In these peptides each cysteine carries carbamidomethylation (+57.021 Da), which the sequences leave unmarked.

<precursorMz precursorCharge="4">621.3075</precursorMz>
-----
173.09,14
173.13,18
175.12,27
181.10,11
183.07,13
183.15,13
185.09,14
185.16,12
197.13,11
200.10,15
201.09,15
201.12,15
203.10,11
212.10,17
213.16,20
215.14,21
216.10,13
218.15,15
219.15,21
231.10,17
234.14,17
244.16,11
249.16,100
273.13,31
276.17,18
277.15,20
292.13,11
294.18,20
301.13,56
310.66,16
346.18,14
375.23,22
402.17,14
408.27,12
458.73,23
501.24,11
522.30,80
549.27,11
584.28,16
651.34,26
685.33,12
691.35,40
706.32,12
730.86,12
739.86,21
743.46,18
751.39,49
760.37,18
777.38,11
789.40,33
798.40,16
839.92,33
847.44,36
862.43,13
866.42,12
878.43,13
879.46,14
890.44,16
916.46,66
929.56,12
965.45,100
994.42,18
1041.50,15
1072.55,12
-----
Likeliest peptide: HYTVTTTTVTREEPNTEFVTR - 90%
Elemental formula: C107H168N30O38
Matched intensity: 32%
Cleavages seen: 14 of 20
Organism: Sparus aurata
Stretches of unproven order: H1-Y2, T10-E13, N15-T16
Marked peaks:
175.12,y1
273.13,a2
276.17,y2
301.13,b2
375.23,y3
402.17,b3
501.24,b4
522.30,y4
584.28,b5-H2O
651.34,y5
685.33,b6-H2O
730.86,y12-H2O^2
739.86,y12^2
760.37,b13^2
789.40,y13^2
839.92,y14^2
866.42,y7
890.44,y15^2

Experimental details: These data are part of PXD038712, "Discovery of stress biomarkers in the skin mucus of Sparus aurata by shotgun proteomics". Sample source (organism): Sparus aurata. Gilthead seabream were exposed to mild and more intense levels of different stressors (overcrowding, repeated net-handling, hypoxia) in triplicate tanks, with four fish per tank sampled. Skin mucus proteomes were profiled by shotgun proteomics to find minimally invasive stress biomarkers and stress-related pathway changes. Experimental condition: material: skin mucus; treatment: repeated net-handling. Enzymatic digestion was performed using trypsin. The spectra were recorded on Q Exactive.